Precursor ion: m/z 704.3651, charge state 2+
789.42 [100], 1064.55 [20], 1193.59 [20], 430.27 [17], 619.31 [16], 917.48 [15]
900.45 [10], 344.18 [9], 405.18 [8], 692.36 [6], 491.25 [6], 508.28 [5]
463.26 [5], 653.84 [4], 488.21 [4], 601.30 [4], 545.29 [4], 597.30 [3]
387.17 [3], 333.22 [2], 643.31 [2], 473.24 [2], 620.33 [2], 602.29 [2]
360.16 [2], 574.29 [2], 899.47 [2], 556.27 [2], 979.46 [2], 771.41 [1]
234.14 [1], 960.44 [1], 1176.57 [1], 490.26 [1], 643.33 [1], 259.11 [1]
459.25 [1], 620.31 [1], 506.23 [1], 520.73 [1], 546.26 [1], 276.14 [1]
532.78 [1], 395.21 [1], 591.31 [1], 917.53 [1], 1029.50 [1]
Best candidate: TIEFQPFDPVSK, tentative, 50%; alternatively TLEFQPFDPVSK, tentative, 50%
Mass alone cannot separate the I and L versions.
Neutral mass: 1406.716 Da
Assignments, taking the likeliest candidate:
y2: 234.14
y3: 333.22
y4: 430.27
y5: 545.29
y6: 692.36
y7: 789.42
y7^2: 395.21
y8: 917.48
y8^2: 459.25
y9: 1064.55
y9^2: 532.78
y10: 1193.59
y10^2: 597.30
y11^2: 653.84
b3: 344.18
b4: 491.25
b5: 619.31
y7-H2O: 771.41
y8-H2O: 899.47
y8-NH3: 900.45
y10-NH3: 1176.57
b4-H2O: 473.24
b5-H2O: 601.30
b8-H2O: 960.44
a4: 463.26
int FQ: 276.14
int PFD: 360.16
int EFQ-H2O: 387.17
int EFQ: 405.18
int QPFD: 488.21
int PFDPVS: 643.31

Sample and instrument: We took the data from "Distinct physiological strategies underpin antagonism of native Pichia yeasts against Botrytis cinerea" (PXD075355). Species listed for the study: Pichia kudriavzevii and Pichia kluyveri. Tryptic peptides (200 ng) separated on nanoElute C18 column with 20-min gradient; timsTOF Pro 2, DDA-PASEF, m/z 100–1700, label-free; identification with PEAKS. Recorded for this sample: material: cells from culture; treatment: mono-culture. Protease: trypsin. Instrument | timsTOF Pro.